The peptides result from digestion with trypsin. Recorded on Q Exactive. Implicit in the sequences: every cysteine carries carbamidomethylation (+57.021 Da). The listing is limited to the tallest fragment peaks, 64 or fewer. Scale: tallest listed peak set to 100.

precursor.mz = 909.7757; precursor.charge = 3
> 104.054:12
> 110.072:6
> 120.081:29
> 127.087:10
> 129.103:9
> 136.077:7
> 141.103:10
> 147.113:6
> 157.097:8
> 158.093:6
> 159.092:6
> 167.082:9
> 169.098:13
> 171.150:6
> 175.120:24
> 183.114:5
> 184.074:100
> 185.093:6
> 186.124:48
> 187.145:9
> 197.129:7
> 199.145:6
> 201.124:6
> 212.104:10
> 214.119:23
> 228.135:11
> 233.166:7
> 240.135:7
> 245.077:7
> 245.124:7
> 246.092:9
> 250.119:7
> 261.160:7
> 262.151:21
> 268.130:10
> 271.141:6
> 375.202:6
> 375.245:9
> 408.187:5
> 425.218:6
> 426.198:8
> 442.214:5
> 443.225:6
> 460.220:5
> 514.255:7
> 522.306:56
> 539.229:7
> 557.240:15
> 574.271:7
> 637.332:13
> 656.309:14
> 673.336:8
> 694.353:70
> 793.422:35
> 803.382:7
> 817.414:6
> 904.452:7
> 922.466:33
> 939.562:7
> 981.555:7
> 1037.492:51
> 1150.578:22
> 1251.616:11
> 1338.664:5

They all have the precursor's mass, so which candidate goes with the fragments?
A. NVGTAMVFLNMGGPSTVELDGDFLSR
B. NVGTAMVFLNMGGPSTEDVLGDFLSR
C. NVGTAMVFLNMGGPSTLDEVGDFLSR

C. The matched b and y ions number 14 for A, 13 for B and 16 for C.

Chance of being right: 99%
Annotated peaks: [(104.054, "immonium M"), (120.081, "immonium F"), (129.103, "int VG-CO"), (157.097, "int VG"), (158.093, "y1-NH3"), (167.082, "int PS-H2O"), (175.120, "y1"), (183.114, "int LS-H2O"), (185.093, "int PS"), (186.124, "a2"), (201.124, "int LS"), (212.104, "int GGP"), (214.119, "b2"), (228.135, "int LN"), (233.166, "int FL-CO"), (245.077, "int DE"), (245.124, "y2-NH3"), (246.092, "int NM"), (261.160, "int FL"), (262.151, "y2"), (271.141, "b3"), (375.202, "int FLN"), (425.218, "b5-H2O"), (426.198, "b5-NH3"), (443.225, "b5"), (514.255, "int PSTLD"), (522.306, "y4"), (557.240, "b6-NH3"), (574.271, "b6"), (637.332, "y5"), (656.309, "b7-NH3"), (673.336, "b7"), (694.353, "y6"), (793.422, "y7"), (803.382, "b8-NH3"), (904.452, "y8-H2O"), (922.466, "y8"), (1037.492, "y9"), (1150.578, "y10"), (1251.616, "y11"), (1338.664, "y12")]